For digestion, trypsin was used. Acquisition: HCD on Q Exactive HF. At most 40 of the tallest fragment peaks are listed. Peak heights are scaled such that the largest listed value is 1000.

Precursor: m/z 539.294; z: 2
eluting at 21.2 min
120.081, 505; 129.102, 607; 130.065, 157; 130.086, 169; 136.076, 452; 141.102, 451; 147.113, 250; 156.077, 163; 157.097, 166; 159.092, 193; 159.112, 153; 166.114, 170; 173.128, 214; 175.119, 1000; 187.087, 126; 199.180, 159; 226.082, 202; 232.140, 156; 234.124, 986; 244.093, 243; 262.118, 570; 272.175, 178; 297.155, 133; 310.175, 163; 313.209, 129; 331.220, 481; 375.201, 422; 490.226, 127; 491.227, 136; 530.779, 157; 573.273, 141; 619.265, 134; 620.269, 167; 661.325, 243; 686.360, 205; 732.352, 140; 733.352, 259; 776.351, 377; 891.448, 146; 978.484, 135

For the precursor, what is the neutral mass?
Mass (neutral) 1076.573 Da, computed as (m/z − 1.00728) × 2.

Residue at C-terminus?
Arginine, R.

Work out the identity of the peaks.
120.081 = imm. F, 175.119 = y1, 234.124 = a2, 262.118 = b2, 313.209 = y2-H2O, 331.220 = y2, 375.201 = b3, 530.779 = prec-NH3^2, 573.273 = y5-NH3, 686.360 = y6-NH3

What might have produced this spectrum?
NFIISGDRR - 98%